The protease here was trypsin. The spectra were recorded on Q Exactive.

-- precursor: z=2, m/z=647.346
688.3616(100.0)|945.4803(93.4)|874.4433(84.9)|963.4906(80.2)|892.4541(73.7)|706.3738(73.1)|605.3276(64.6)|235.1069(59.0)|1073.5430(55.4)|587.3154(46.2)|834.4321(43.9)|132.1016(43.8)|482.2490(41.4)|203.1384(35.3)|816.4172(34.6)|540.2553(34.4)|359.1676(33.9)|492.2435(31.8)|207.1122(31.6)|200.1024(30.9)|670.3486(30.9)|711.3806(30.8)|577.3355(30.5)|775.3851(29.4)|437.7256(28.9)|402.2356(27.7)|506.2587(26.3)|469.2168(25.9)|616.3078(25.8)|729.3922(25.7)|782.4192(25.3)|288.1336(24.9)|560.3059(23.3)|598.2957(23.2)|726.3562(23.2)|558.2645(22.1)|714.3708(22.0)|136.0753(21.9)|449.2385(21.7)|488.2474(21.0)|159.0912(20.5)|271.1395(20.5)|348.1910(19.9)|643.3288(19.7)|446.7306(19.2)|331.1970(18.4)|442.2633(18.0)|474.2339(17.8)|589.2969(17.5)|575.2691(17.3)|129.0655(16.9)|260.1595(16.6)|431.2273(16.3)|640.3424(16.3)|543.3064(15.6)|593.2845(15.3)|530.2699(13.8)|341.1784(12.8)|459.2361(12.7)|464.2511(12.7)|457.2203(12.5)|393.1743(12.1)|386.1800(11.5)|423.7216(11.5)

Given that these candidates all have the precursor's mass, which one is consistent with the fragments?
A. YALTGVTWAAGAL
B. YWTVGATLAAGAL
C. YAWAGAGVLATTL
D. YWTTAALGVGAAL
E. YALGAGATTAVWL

Pick A, YALTGVTWAAGAL. Matched b and y ions by option: 13 for A, 7 for B, 2 for C, 4 for D and 3 for E.

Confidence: 0.99
Fragment ions: y1 +L (132.1016) | y2 +A (203.1384) | y3 +G (260.1595) | y4 +A (331.1970) | y5 +A (402.2356) | b2 +YA (235.1069) | b3 +L (348.1910) | b4 +T (449.2385) | b5 +G (506.2587) | b6 +V (605.3276) | b7 +T (706.3738) | b8 +W (892.4541) | b9 +A (963.4906) | b4-H2O (431.2273) | b5-H2O (488.2474) | b6-H2O (587.3154) | b7-H2O (688.3616) | b8-H2O (874.4433) | b9-H2O (945.4803) | b11-H2O (1073.5430) | a2 (207.1122) | a6 (577.3355) | int(AG) (129.0655) | int(AAG) (200.1024) | int(AAGA) (271.1395) | int(TW) (288.1336) | int(TWA) (359.1676) | int(WAAG) (386.1800) | Imm-Y (136.0753) | Imm-W (159.0912)